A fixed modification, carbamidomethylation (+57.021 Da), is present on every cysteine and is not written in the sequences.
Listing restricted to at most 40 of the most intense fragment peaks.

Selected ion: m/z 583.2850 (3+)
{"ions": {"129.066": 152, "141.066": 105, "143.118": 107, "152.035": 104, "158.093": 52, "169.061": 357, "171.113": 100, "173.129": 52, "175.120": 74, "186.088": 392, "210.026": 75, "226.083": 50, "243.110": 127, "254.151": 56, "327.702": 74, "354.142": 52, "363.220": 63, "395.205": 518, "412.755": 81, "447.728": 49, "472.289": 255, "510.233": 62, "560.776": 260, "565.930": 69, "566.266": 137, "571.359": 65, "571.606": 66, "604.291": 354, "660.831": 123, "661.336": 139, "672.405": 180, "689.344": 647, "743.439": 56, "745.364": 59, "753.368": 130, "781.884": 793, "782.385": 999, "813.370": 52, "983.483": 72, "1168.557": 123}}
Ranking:
#1 GQGQGLSPERVEDYGR (confidence 0.99)
Modified residues: none | Elemental formula: C72H114N24O27 | Explained intensity: 74% | Bond coverage: 10 of 15 | Precursor neutral mass: 1746.833 Da | Order not fixed by the main ion series: G1-Q2, P8-E9, R10-E12, Y14-G15
Peaks accounted for:
| m/z | ion |
|---|---|
| 143.118 | internal GL-CO |
| 158.093 | a2 |
| 169.061 | b2-NH3 |
| 171.113 | internal GL |
| 175.120 | y1 |
| 186.088 | b2 |
| 226.083 | b3-NH3 |
| 243.110 | b3 |
| 354.142 | b4-NH3 |
| 395.205 | y3 |
| 447.728 | y7^2 |
| 510.233 | y4 |
| 560.776 | y9^2 |
| 604.291 | y10^2 |
| 660.831 | y11^2 |
| 661.336 | y11^2 M+1 |
| 689.344 | y12^2 |
| 753.368 | y13^2 |
| 781.884 | y14^2 |
| 782.385 | y14^2 M+1 |

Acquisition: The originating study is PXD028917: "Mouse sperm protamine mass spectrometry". This one is from Mus musculus. Conditions of this sample: material: sperm; extract: acid-extracted protein, gel band of protamine 1 and 2. Protein digestion was performed with trypsin. The experiment used Q Exactive as its mass spectrometer.